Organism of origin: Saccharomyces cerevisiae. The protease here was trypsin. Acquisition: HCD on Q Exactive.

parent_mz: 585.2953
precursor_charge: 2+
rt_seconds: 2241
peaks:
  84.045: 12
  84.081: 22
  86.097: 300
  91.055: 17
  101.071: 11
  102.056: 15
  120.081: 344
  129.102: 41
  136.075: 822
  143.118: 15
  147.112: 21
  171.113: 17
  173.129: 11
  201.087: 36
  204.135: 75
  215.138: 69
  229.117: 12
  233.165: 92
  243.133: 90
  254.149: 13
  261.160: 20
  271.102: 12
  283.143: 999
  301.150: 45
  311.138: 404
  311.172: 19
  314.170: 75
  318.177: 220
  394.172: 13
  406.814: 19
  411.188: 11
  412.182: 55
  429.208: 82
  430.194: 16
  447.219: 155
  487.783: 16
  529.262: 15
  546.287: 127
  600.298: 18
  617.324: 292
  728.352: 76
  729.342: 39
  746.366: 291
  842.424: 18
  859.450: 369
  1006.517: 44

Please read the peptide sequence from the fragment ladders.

Neutral mass 1168.576 Da (precursor m/z 585.2953, 2+).

y series | from C-terminus | start H2O + H+ (19.018):
y1 147.112: +128.094 = K
y2 204.135: +57.023 = G
y3 318.177: +114.042 = N
y4 447.219: +129.042 = E
y5 546.287: +99.068 = V
y6 617.324: +71.037 = A
y7 746.366: +129.042 = E
y8 859.450: +113.084 = L/I
y9 1006.517: +147.067 = F
Mass difference, last y ion to MH+: 163.07 = Y

The matching peptide is YFIEAVENGK; 1168.576 Da is its calculated mass. These steps cannot tell L from I.

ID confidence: confident, 99%
Ions assigned: 84.05 -> imm(E-H2O); 84.08 -> imm(K-NH3); 86.10 -> imm(L/I); 102.06 -> imm(E); 120.08 -> imm(F); 129.10 -> y_1-H2O; 136.08 -> imm(Y); 143.12 -> AV-CO internal; 147.11 -> y_1; 171.11 -> AV internal; 201.09 -> EA internal; 204.14 -> y_2; 215.14 -> IE-CO internal; 229.12 -> VE internal; 233.17 -> FI-CO internal; 243.13 -> IE internal; 261.16 -> FI internal; 283.14 -> a_2; 301.15 -> y_3-NH3; 311.14 -> b_2; 314.17 -> IEA internal; 318.18 -> y_3; 429.21 -> y_4-H2O; 430.19 -> y_4-NH3; 447.22 -> y_4; 529.26 -> y_5-NH3; 546.29 -> y_5; 600.30 -> y_6-NH3; 617.32 -> y_6; 728.35 -> y_7-H2O; 729.34 -> y_7-NH3; 746.37 -> y_7; 842.42 -> y_8-NH3; 859.45 -> y_8; 1006.52 -> y_9